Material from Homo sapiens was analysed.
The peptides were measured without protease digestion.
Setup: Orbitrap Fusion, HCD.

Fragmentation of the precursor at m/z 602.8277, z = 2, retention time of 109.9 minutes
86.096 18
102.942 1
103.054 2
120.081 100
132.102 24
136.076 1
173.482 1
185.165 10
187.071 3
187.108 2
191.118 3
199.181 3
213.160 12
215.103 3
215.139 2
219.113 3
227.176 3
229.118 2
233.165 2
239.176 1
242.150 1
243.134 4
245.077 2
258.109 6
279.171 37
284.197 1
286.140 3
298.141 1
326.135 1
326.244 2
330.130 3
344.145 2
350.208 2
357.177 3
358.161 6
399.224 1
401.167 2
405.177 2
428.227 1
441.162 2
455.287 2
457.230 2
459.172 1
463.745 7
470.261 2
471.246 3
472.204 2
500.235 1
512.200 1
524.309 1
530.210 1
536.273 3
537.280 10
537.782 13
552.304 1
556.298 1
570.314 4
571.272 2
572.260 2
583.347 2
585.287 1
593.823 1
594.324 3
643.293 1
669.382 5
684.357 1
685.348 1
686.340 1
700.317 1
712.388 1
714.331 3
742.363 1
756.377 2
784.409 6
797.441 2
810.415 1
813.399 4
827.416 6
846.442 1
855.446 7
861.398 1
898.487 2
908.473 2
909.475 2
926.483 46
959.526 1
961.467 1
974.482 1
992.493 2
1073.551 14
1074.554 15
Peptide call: VLLEDVDAAFL
Match confidence: 99%
Not ruled out: none
Chemical formula: C56H89N11O18 | Theoretical neutral mass: 1203.6387 Da | Mass error: +1.8 ppm | Intensity explained: 80% | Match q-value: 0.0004 | Species: Homo sapiens | Observed mass: 1203.641 Da | Order not fixed by the main ion series: V1-L2
Labelled peaks: 120.081 imm. F | 926.483 b9 | 279.171 y2 | 132.102 y1 | 86.096 imm. L/I | 1074.554 b10 isotope | 1073.551 b10 | 213.160 b2 | 185.165 a2 | 855.446 b8 | 784.409 b7 | 358.161 int LED | 258.109 int DAA | 669.382 b6 | 570.314 b5 | 243.134 int LE | 357.177 int VDAA | 536.273 y5 | 286.140 int VDA | 215.103 int DV | 471.246 int LLED | 187.071 int DA | 219.113 int AF | 330.130 int DVD | 199.181 int LL-CO | 191.118 int AF-CO | 227.176 int LL | 326.244 b3 | 401.167 int DVDA | 245.077 int ED | 909.475 b9-H2O isotope | 350.208 y3 | 344.145 int EDV | 455.287 b4 | 187.108 int DV-CO | 908.473 b9-H2O | 898.487 a9 | 405.177 int DAAF | 457.230 int LEDV | 215.139 int LE-CO | 992.493 y9 | 552.304 b5-H2O | 861.398 y8-H2O | 593.823 parent-H2O^2+ | 326.135 int EDV-H2O | 974.482 y9-H2O | 459.172 int EDVD